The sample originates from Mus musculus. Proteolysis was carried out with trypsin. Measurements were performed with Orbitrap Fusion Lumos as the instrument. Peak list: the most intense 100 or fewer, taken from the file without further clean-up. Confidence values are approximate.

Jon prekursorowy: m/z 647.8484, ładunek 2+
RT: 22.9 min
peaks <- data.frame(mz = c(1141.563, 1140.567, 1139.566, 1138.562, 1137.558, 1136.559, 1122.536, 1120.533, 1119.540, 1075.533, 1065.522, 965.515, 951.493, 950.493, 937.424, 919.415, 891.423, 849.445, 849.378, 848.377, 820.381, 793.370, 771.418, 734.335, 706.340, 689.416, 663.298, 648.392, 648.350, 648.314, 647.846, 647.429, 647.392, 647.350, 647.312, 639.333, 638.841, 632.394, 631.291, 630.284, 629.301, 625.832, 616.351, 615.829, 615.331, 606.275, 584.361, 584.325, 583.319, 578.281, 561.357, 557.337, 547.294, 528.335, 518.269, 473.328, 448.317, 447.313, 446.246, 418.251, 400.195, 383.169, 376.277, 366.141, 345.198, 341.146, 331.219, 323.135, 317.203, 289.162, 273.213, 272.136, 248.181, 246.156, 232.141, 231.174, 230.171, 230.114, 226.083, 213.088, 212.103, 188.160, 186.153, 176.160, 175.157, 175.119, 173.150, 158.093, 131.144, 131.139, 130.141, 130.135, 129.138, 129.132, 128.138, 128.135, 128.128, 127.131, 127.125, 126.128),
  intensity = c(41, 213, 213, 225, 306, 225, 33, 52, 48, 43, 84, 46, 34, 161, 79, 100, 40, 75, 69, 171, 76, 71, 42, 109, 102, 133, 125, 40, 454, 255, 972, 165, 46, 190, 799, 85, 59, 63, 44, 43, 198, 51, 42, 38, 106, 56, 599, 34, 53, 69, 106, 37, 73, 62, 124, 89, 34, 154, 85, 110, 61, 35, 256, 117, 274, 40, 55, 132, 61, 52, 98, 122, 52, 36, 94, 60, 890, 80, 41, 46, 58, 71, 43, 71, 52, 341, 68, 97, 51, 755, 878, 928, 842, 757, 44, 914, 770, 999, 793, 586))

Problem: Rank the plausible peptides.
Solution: (tmt)-DTC(cam)GANAK(tmt) (high)

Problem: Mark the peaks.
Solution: 126.13 = reporter ion | 127.13 = reporter ion | 127.13 = reporter ion | 128.13 = reporter ion | 128.14 = reporter ion | 128.14 = reporter ion | 129.13 = reporter ion | 129.14 = reporter ion | 130.14 = reporter ion | 130.14 = reporter ion | 131.14 = reporter ion | 131.14 = reporter ion | 230.17 = intact tag | 231.17 = intact tag iso1 | 317.20 = a1 | 345.20 = b1 | 376.28 = y1 | 418.25 = a2 | 446.25 = b2 | 447.31 = y2 | 448.32 = y2 iso1 | 561.36 = y3 | 578.28 = a3 | 606.28 = b3 | 632.39 = y4 | 638.84 = prec-H2O^2 | 639.33 = prec-NH3^2 | 647.85 = prec^2 | 648.35 = prec^2 iso1 | 663.30 = b4 | 689.42 = y5 | 706.34 = a5 | 734.34 = b5 | 820.38 = a6 | 848.38 = b6 | 849.38 = b6 iso1 | 849.45 = y6 | 891.42 = a7 | 919.42 = b7 | 950.49 = y7 | 951.49 = y7 iso1

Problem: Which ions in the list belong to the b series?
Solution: b1, b2, b3, b4, b5, b6 and b7.

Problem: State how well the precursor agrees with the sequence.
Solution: A theoretical m/z of 647.8449 puts the error at +5.4 ppm.